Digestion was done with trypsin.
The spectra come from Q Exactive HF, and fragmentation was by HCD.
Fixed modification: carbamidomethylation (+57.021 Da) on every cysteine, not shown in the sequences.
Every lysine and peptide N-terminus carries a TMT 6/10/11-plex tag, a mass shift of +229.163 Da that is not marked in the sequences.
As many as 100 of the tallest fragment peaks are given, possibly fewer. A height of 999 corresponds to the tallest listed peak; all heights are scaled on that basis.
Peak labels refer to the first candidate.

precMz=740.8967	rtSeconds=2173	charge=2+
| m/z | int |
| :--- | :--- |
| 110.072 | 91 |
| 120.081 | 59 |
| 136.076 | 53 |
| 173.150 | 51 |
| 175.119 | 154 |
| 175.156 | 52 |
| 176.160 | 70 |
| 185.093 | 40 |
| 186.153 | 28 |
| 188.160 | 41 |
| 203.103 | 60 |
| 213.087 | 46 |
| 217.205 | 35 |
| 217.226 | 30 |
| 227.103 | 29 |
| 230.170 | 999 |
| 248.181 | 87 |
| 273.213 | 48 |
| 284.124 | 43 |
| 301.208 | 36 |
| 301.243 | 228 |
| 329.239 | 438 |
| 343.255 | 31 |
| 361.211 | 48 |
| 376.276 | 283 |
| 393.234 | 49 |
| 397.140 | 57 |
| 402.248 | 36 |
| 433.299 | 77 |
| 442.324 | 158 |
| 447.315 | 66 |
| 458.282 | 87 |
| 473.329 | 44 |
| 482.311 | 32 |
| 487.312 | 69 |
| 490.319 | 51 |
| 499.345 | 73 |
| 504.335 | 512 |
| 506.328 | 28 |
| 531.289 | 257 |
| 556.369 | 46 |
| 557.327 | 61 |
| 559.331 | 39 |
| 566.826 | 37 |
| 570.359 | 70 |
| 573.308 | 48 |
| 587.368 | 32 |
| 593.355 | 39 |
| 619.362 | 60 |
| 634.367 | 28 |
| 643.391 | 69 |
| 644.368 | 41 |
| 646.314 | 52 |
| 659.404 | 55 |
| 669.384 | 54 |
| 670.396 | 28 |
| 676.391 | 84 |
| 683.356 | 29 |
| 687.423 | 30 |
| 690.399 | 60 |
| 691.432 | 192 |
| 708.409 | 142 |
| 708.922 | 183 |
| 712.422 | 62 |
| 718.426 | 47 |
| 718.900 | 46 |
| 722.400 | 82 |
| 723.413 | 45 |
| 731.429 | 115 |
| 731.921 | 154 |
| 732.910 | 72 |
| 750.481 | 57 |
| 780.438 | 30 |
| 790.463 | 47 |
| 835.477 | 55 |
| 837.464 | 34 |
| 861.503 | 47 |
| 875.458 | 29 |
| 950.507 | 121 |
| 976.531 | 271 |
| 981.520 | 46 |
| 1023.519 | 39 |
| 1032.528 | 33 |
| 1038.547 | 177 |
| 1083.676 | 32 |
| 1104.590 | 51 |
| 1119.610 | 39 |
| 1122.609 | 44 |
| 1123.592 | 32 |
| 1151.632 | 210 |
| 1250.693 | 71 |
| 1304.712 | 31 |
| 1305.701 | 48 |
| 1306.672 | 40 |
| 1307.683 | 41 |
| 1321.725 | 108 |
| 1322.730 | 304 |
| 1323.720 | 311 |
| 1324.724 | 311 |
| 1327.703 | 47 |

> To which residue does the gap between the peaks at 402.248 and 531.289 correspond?
Taking the difference yields 129.041, in agreement with glutamate (E), residue mass 129.043.

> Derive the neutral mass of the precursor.
1479.779 Da, found by subtracting 1.00728 from the m/z and multiplying the difference by 2.

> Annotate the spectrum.
y1: 175.119
y3: 402.248
y4: 531.289
y5: 646.314
y8: 1023.519
b1: 329.239
b2: 458.282
b3: 559.331
b4: 722.400
b5: 835.477
b6: 950.507
b9: 1306.672
a1: 301.243
Imm-Y: 136.076
cleaved tag: 230.170
b9 isotope: 1307.683

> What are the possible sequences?
* VETYLN[+0.9840]ENLR - 0.99

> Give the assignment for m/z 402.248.
The peak at m/z 402.248 belongs to y3, i.e. the last 3 residues (NLR), charge 1+.

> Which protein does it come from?
Structural maintenance of chromosomes protein 3 (Smc3, P97690), residues 828 to 837 (not unique: other genes encoding it, 1).